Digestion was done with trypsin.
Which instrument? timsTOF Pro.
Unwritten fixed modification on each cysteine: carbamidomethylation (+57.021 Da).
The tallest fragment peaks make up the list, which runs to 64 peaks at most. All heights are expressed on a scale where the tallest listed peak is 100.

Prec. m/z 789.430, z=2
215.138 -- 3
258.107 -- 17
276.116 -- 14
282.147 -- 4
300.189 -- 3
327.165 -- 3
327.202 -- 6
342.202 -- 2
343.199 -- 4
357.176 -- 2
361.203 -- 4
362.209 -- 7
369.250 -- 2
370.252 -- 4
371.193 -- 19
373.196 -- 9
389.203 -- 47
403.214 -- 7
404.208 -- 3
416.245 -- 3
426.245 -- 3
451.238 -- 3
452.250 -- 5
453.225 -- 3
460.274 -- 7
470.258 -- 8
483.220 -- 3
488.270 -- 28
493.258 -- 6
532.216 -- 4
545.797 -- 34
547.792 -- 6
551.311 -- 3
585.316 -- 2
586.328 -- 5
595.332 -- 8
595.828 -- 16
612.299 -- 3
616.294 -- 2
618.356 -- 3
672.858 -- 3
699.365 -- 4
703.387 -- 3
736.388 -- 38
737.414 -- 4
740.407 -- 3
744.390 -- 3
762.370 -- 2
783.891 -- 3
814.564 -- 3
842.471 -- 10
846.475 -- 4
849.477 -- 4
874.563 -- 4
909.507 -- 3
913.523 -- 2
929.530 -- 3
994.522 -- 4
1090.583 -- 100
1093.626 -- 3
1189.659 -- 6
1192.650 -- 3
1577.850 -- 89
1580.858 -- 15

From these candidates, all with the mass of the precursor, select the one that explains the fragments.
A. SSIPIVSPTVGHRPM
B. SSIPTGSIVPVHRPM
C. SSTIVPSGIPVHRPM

C = SSTIVPSGIPVHRPM. The number of matched b and y ions is 1 for A, 3 for B and 12 for C.

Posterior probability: 0.99
Annotated peaks: {"215.138": "internal-TI", "258.107": "b3-H2O", "276.116": "b3", "371.193": "b4-H2O", "389.203": "b4", "403.214": "y3", "452.250": "internal-PSGIP", "460.274": "a5", "470.258": "b5-H2O", "488.270": "b5", "545.797": "y10++", "585.316": "b6", "586.328": "y11-H2O++", "595.332": "y11++", "736.388": "y6", "842.471": "b9", "849.477": "y7", "1090.583": "y10", "1189.659": "y11", "1577.850": "parent"}